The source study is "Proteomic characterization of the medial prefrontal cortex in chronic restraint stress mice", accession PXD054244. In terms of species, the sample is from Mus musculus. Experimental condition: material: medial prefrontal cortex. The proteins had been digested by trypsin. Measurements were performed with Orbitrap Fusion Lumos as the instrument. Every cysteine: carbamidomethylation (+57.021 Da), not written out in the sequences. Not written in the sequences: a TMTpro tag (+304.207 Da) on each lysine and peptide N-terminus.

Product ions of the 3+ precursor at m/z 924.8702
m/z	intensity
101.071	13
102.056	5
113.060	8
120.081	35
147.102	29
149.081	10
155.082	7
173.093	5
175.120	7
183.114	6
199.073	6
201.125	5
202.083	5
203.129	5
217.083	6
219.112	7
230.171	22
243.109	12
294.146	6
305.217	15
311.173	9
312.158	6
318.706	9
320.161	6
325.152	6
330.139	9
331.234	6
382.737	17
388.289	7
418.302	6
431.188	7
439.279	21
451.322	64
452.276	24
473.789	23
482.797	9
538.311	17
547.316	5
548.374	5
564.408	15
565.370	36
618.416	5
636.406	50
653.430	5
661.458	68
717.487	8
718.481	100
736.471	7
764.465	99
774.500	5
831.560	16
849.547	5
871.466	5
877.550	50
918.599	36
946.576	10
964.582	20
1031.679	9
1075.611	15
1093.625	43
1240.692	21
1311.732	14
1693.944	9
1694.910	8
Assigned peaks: 451.322 y1+ +K, 564.408 y2+ +L, 661.458 y3+ +P, 331.234 y3++, 718.481 y4+ +G, 831.560 y5+ +L, 918.599 y6+ +S, 1031.679 y7+ +I, 565.370 b2+ +FL, 636.406 b3+ +A, 764.465 b4+ +Q, 877.550 b5+ +L, 964.582 b6+ +S, 1093.625 b7+ +E, 1240.692 b8+ +F, 1311.732 b9+ +A, 946.576 b6-H2O+, 1075.611 b7-H2O+, 736.471 a4+, 155.082 internal-GP, 173.093 internal-AT, 183.114 internal-LS-H2O, 199.073 internal-SE-H2O, 201.125 internal-LS, 202.083 internal-SN, 217.083 internal-SE, 219.112 internal-FA, 243.109 internal-NQ, 320.161 internal-FAT, 431.188 internal-TSNQ, 101.071 imm Q, 102.056 imm E, 120.081 imm F, 305.217 intact tag
Top hit: FLAQLSEFATSNQISLGPLK
Certainty: 0.99
Modified residues: only the fixed ones | Monoisotopic mass: 2771.5719 Da | Explained intensity: 73% | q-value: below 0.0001 | Source protein: COMM domain-containing protein 7 (Commd7, Q8BG94) | Observed mass: 2771.589 Da